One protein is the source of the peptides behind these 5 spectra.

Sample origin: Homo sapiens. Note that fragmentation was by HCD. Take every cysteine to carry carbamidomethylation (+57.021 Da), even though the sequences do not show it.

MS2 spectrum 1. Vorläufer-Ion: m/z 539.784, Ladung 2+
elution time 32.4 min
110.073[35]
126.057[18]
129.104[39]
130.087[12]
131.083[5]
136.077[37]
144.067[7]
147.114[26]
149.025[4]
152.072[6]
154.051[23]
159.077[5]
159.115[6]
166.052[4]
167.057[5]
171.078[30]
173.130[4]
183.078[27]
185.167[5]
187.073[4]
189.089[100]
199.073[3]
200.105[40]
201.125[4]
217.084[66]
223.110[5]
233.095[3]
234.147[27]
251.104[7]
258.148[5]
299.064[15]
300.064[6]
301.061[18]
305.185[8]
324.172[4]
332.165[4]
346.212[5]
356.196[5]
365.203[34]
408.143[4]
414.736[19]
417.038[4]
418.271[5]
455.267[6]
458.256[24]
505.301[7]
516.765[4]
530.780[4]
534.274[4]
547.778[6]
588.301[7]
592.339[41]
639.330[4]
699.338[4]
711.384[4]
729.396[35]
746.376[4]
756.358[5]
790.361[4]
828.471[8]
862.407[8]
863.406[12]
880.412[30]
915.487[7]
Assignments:
immonium H	110.07
y1-H2O+	129.10
y1-NH3+	130.09
immonium Y	136.08
y1+	147.11
a2+	223.11
b2-H2O+	233.10
y2+	234.15
b2+	251.10
y3+	305.19
int(SVH)	324.17
b3-H2O+	332.17
y7-H2O++	356.20
y7++	365.20
y8++	414.74
y4+	418.27
y9++	458.26
y5+	505.30
prec-H2O++	530.78
y6+	592.34
y7-H2O+	711.38
y7+	729.40
y8+	828.47
y9+	915.49
Peptide call: YSVHSSLASK
Confidence: 99%

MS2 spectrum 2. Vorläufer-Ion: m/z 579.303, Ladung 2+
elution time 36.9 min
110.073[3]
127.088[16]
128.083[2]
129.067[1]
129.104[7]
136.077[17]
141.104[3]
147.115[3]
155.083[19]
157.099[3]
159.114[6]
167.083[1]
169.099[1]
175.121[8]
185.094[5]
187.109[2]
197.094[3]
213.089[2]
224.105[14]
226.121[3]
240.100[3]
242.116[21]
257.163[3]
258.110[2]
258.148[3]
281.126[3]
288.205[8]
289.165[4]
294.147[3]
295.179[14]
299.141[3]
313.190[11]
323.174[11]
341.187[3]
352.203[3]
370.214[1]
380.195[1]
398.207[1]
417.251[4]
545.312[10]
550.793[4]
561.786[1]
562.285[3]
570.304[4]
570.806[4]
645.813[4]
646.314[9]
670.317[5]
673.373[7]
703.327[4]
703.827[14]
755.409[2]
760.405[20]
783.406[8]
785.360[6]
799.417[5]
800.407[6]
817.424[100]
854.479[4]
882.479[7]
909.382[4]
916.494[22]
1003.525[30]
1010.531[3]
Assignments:
a2+	127.09
int(VG-CO)	129.10
b2+	155.08
int(VG)	157.10
int(SV-CO)	159.11
int(PS-H2O)	167.08
int(SV-H2O)	169.10
y1+	175.12
int(PS)	185.09
int(SV)	187.11
b3-H2O+	224.11
int(QE-H2O)	240.10
b3+	242.12
int(QE)	258.11
y2+	288.21
a4+	313.19
b4-H2O+	323.17
b4+	341.19
a5+	370.21
b5-H2O+	380.20
b5+	398.21
y3+	417.25
y4+	545.31
y10++	550.79
prec-H2O++	570.30
prec-H2O++ 13C	570.81
y5+	673.37
y6+	760.41
y7-H2O+	799.42
y7-NH3+	800.41
y7+	817.42
y8+	916.49
y9+	1003.53
Peptide call: GPSVGSQQELR
Confidence: 99%

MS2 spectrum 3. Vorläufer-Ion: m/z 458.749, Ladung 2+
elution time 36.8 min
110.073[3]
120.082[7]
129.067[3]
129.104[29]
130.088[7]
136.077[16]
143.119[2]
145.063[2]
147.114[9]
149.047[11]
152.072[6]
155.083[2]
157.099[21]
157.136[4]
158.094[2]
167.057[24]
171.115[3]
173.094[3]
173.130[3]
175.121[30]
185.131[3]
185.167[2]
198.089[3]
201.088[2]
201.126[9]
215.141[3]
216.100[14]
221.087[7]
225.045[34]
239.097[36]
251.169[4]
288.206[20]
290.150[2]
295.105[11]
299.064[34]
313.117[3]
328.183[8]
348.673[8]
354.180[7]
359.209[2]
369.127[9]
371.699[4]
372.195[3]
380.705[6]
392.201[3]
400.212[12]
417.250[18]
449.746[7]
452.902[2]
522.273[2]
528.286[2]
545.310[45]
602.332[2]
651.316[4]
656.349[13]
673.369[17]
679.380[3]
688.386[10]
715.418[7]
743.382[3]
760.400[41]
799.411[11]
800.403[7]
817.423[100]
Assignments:
a2+	129.10
int(GS)	145.06
b2+	157.10
y1-NH3+	158.09
y1+	175.12
int(SQ-H2O)	198.09
int(SQ)	216.10
y2+	288.21
y5-H2O++	328.18
b4-H2O+	354.18
y6-H2O++	371.70
b4+	372.20
y6++	380.71
y7-H2O++	400.21
y3+	417.25
prec-H2O++	449.75
y4-NH3+	528.29
y4+	545.31
y5-NH3+	656.35
y5+	673.37
y6-NH3+	743.38
y6+	760.40
y7-H2O+	799.41
y7-NH3+	800.40
y7+	817.42
Peptide call: VGSQQELR
Confidence: 99%

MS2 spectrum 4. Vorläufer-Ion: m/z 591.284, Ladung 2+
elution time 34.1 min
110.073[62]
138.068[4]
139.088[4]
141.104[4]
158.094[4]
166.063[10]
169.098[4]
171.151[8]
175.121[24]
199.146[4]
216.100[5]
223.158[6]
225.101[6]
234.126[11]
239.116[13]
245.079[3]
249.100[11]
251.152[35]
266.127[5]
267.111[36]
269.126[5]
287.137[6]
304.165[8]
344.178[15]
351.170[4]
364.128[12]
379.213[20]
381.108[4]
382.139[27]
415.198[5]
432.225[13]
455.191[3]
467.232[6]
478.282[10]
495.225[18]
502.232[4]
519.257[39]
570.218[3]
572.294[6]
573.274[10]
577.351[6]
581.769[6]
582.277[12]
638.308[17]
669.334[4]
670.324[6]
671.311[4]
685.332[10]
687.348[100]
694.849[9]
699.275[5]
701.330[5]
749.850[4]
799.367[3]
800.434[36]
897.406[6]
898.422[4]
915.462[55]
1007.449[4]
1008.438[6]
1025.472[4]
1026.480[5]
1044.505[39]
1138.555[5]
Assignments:
immonium H	110.07
int(PA-CO)	141.10
y1-NH3+	158.09
int(PA)	169.10
y1+	175.12
int(SQ)	216.10
a2+	239.12
int(ED)	245.08
b2-H2O+	249.10
b2+	267.11
y2-NH3+	287.14
y2+	304.17
y6++	344.18
b3-H2O+	364.13
b3+	382.14
y3-NH3+	415.20
y3+	432.23
a4+	467.23
b4+	495.23
y4-NH3+	502.23
y4+	519.26
y5-NH3+	573.27
prec-H2O++	582.28
y6-H2O+	669.33
y6-NH3+	670.32
y6+	687.35
y7+	800.43
y8+	915.46
b9+	1007.45
y9+	1044.51
Peptide call: HEDLPASQER
Confidence: 99%

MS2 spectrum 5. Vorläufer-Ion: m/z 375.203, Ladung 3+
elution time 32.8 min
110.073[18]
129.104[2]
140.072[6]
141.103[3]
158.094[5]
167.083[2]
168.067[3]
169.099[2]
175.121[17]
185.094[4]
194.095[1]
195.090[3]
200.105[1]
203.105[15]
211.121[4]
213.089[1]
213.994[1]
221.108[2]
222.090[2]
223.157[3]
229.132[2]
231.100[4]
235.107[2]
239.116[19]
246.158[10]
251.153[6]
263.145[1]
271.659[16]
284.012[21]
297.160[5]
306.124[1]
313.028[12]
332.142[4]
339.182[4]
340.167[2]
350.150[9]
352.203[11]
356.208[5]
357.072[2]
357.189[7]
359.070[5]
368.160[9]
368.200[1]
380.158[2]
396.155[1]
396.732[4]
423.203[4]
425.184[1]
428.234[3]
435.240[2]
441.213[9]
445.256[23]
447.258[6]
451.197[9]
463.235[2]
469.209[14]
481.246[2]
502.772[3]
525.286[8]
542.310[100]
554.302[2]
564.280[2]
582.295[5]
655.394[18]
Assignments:
immonium H	110.07
int(PA-CO)	141.10
y1-NH3+	158.09
int(PA)	169.10
y1+	175.12
int(AQ)	200.11
a2+	203.11
int(TH-CO)	211.12
b2-H2O+	213.09
int(HL-CO)	223.16
y2-NH3+	229.13
b2+	231.10
b4++	235.11
int(TH)	239.12
y2+	246.16
int(HL)	251.15
y5-NH3++	263.15
y5++	271.66
int(PAQ)	297.16
int(ETH-H2O)	350.15
int(THL)	352.20
y3-H2O+	356.21
y3-NH3+	357.19
int(ETH)	368.16
int(PAQA)	368.20
y7++	396.73
y4-NH3+	428.23
a4+	441.21
y4+	445.26
y8++	447.26
b4-H2O+	451.20
b4+	469.21
int(ETHL)	481.25
y9-H2O++	502.77
y5-NH3+	525.29
y5+	542.31
a5+	554.30
b5-H2O+	564.28
b5+	582.30
y6+	655.39
Peptide call: TETHLPAQAR
Confidence: 99%

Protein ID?
Mitotic checkpoint serine/threonine-protein kinase BUB1 (BUB1, O43683).

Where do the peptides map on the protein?
TETHLPAQAR (148-157), YSVHSSLASK (219-228), HEDLPASQER (308-317), GPSVGSQQELR (326-336), VGSQQELR (329-336).

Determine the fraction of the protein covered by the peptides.
4% coverage, from 41 of 1085 residues.